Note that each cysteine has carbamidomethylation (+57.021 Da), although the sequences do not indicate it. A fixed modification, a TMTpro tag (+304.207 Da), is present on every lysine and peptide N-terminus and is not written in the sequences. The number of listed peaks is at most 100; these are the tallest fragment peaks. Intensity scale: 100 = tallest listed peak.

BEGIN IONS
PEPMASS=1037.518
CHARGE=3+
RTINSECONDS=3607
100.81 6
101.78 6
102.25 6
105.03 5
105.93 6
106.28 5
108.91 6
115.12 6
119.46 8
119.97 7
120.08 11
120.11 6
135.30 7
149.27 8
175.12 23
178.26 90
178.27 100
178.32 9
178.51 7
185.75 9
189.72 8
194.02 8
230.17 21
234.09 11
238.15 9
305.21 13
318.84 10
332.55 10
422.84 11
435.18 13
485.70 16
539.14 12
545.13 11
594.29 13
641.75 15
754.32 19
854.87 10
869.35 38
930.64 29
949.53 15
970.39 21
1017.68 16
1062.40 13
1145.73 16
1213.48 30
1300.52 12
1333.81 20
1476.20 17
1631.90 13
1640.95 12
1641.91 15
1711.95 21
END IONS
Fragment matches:
175.12 y1+
930.64 y5+
1017.68 y6+
1145.73 y7+
1333.81 y9+
1711.95 y12+
949.53 y14++
594.29 b2+
754.32 b3+
869.35 b4+
970.39 b5+
1213.48 b7+
1300.52 b8+
120.08 immonium F
305.21 whole tag
Peptide candidates: {"ECCDTQDSVACFSTQSPLLKR": "99%"}
Modified residues: only the fixed ones
Molecular formula: C117[13C]14H214N32[15N]4O44S3
Theoretical neutral mass: 3109.5128 Da
Intensity explained: 36%
Bonds covered: 12 of 20
Organism: Mus musculus
Measured neutral mass: 3109.532 Da
Order taken from the database: E1-C2, Q6-D7, A10-F12, S13-T14, P17-K20

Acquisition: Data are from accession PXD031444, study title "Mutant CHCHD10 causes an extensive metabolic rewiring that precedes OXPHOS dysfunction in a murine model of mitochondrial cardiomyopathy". Species of origin: Mus musculus. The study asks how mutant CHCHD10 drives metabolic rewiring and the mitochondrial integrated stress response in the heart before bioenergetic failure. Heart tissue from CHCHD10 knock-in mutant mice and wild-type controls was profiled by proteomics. Sample details: material: heart. The peptides come from proteins digested with trypsin. Precursors were fragmented using HCD; instrument: Orbitrap Fusion Lumos.